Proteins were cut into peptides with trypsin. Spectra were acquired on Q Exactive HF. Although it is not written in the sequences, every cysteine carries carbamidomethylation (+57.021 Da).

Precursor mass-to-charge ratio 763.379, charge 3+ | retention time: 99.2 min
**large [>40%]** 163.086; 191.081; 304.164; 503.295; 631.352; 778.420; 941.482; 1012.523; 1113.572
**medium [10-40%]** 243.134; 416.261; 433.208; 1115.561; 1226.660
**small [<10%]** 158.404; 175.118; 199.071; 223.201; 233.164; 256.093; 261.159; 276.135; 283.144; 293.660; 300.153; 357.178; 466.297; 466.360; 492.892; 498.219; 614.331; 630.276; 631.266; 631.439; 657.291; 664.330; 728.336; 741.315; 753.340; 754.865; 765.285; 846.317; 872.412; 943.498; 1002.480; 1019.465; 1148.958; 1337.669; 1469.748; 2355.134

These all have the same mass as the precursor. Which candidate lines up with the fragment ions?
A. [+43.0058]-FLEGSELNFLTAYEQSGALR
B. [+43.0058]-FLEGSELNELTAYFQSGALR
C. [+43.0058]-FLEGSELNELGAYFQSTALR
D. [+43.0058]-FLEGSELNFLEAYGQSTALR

The answer is B. Matched b and y ions stand at 8 for A, 13 for B, 7 for C and 5 for D.

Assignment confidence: fairly high
Annotation: a1 (163.086); y1 (175.118); b1 (191.081); internal-LE (243.134); internal-FQ (276.135); internal-LEG (300.153); b2 (304.164); internal-ELN (357.178); y4 (416.261); b3 (433.208); y5 (503.295); y6-NH3 (614.331); y6 (631.352); y7 (778.420); y8 (941.482); y9 (1012.523); y10 (1113.572); y11 (1226.660); y12-H2O (1337.669); y13 (1469.748)